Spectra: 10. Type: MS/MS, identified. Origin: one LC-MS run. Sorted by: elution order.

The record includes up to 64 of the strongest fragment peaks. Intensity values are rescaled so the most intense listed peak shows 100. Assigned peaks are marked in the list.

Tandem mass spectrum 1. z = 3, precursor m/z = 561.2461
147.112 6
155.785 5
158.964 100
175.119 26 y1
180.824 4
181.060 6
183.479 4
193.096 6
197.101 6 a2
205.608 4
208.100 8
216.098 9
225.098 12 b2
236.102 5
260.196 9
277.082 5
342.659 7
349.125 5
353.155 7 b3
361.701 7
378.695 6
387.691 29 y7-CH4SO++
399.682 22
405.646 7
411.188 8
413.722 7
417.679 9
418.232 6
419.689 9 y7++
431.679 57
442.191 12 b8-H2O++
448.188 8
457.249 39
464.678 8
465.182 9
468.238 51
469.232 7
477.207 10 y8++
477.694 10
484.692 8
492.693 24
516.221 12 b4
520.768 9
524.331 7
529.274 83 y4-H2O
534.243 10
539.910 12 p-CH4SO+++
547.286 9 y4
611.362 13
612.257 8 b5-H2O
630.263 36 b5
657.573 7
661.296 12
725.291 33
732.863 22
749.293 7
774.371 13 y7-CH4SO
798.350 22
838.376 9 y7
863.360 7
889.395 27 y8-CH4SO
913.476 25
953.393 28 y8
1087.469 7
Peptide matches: {"HSQYNVDGSM[Oxidation]EKDR": 0.99}
Monoisotopic mass: 1680.7162 Da
Backbone bonds with an ion: 8 of 13
Precursor neutral mass: 1680.716 Da

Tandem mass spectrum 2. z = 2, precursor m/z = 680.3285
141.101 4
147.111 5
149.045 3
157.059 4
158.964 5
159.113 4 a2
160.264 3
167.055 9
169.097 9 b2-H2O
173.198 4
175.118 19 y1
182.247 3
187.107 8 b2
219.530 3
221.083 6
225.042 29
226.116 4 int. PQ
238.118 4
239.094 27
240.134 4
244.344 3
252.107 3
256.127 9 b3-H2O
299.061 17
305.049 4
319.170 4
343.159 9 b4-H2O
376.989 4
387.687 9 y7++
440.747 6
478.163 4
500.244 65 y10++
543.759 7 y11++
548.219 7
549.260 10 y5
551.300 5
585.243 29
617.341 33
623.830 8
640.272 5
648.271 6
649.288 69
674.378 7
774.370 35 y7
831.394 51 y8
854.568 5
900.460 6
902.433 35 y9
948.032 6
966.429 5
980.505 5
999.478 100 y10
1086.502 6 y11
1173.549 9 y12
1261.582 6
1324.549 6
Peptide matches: {"VSSSPAGPQGTSER": 0.99}
Monoisotopic mass: 1358.6426 Da
Backbone bonds with an ion: 8 of 13
Precursor neutral mass: 1358.642 Da

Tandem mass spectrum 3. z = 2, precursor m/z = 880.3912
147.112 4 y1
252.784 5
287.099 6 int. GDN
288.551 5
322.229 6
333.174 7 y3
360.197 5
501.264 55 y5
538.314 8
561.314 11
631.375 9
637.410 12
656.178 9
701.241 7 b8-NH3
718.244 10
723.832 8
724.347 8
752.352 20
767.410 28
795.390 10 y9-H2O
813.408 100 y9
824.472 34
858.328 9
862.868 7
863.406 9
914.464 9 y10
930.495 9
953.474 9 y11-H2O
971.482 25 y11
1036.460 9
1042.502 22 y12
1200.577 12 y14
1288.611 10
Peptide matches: {"ADGDNSGTAGTPGGTPAADK": 0.90}
Monoisotopic mass: 1758.7656 Da
Backbone bonds with an ion: 8 of 19
Precursor neutral mass: 1758.768 Da

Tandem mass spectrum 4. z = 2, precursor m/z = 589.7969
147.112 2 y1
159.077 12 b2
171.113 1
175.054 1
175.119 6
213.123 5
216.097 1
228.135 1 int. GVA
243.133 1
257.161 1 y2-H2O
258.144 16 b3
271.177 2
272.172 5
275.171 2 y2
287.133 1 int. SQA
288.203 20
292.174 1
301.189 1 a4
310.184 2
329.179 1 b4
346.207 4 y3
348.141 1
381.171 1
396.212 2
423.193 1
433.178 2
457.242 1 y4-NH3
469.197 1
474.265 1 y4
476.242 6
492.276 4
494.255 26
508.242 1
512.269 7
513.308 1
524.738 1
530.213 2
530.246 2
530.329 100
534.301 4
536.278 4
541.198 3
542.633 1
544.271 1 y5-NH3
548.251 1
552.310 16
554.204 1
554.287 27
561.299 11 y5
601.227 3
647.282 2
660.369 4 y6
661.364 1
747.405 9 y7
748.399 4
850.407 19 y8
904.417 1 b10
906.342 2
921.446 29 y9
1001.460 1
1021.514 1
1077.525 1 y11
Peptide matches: {"TGVACSVSQAQK": 0.99}
Monoisotopic mass: 1177.5761 Da
Backbone bonds with an ion: 11 of 11
Precursor neutral mass: 1177.579 Da

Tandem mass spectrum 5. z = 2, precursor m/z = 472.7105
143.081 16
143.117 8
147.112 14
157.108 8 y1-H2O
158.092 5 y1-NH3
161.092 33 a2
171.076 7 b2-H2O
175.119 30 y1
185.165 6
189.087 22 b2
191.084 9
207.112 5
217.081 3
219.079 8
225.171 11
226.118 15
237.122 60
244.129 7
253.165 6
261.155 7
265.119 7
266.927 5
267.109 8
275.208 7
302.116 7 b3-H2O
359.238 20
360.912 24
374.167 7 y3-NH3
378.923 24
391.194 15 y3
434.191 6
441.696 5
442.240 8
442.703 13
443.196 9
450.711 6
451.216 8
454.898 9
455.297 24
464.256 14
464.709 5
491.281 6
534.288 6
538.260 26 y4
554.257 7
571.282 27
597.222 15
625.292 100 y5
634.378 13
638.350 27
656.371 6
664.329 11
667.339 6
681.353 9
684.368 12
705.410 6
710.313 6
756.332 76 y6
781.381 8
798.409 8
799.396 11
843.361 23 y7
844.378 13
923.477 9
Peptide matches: {"TSMSFSER": 0.99}
Monoisotopic mass: 943.4069 Da
Backbone bonds with an ion: 6 of 7
Precursor neutral mass: 943.406 Da

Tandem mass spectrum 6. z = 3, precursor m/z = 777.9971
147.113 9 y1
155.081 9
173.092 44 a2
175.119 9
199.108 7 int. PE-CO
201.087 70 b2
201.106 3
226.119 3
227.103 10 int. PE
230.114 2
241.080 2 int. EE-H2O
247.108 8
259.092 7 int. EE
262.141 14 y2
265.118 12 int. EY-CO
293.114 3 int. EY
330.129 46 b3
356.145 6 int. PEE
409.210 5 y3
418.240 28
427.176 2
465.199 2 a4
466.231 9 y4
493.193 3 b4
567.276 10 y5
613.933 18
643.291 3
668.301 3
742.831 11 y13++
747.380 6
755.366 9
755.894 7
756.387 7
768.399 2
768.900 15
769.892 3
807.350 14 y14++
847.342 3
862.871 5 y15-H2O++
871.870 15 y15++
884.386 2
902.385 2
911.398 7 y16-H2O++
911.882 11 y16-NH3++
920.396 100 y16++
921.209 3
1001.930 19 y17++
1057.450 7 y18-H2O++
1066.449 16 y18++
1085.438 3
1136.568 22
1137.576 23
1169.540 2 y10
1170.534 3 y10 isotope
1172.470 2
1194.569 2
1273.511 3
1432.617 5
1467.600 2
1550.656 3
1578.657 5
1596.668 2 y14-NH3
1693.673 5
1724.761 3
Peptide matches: {"AEEYPEEAEDREESTTGFDK": 0.99}
Monoisotopic mass: 2330.9663 Da
Backbone bonds with an ion: 12 of 19
Precursor neutral mass: 2330.969 Da

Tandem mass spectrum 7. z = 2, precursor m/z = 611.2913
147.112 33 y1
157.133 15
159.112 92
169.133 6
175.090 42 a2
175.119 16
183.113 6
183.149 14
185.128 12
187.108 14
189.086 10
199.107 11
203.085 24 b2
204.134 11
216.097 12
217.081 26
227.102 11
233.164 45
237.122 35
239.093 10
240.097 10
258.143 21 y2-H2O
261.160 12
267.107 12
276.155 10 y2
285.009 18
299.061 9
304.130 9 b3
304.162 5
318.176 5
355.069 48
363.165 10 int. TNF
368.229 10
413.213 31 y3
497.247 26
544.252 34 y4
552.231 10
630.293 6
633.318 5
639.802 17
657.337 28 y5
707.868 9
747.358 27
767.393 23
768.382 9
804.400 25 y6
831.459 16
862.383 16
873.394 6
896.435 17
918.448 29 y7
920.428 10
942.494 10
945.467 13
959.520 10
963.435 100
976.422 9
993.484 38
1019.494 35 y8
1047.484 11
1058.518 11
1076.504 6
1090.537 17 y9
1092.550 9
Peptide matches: {"MATNFLMHEK": 0.99}
Monoisotopic mass: 1220.5682 Da
Backbone bonds with an ion: 9 of 9
Precursor neutral mass: 1220.568 Da

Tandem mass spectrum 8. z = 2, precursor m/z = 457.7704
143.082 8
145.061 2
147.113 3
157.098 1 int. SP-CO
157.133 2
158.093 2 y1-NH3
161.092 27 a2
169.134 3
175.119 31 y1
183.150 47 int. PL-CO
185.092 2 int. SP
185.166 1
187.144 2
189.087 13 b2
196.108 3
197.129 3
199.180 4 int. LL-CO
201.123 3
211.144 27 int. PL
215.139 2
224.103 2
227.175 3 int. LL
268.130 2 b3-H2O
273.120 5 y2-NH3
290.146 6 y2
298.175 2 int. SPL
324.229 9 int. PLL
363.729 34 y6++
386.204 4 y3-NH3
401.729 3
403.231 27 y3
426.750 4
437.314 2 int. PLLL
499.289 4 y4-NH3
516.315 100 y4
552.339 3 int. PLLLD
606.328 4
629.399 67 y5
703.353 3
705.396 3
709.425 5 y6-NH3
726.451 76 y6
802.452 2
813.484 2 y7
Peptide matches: {"TSPLLLDR": 0.99}
Monoisotopic mass: 913.5233 Da
Backbone bonds with an ion: 7 of 7
Precursor neutral mass: 913.526 Da

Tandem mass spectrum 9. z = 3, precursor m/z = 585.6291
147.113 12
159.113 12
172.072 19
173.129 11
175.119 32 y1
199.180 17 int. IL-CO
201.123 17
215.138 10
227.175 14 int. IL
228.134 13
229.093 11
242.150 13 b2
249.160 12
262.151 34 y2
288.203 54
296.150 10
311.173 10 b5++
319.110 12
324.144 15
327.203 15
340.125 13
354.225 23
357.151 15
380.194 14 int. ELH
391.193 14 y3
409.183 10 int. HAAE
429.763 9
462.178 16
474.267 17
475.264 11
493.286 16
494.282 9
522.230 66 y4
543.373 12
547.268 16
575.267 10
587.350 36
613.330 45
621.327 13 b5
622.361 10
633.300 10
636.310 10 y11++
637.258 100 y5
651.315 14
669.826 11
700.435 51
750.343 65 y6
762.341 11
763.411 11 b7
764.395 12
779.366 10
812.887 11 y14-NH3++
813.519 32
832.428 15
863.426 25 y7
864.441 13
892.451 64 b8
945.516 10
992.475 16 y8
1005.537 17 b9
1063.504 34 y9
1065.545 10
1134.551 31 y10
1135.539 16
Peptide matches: {"IQELHAAEILDMESR": 0.99}
Monoisotopic mass: 1753.8669 Da
Backbone bonds with an ion: 12 of 14
Precursor neutral mass: 1753.865 Da

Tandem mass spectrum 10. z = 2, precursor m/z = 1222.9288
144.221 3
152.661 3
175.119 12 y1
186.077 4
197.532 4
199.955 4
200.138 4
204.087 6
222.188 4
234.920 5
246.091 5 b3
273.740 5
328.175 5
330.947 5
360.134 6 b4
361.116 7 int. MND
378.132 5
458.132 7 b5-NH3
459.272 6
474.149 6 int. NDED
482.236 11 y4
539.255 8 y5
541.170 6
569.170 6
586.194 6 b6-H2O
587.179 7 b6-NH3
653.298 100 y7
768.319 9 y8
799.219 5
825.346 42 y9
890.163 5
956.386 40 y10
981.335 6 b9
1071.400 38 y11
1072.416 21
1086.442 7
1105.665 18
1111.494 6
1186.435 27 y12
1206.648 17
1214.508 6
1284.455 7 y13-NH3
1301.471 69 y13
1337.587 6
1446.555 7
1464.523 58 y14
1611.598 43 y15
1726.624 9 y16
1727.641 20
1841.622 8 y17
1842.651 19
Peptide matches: {"GGMNDEDDFYDDDMGDGGGGSYR": 0.99}
Monoisotopic mass: 2443.8441 Da
Backbone bonds with an ion: 16 of 22
Precursor neutral mass: 2443.843 Da

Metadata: Sample from Rattus norvegicus. The sample: material: beta cell line (insulinoma cells); extract: anti-FLAG co-immunoprecipitate, on-bead tryptic digest. Cleavage enzyme: trypsin. Instrument: Q Exactive, HCD.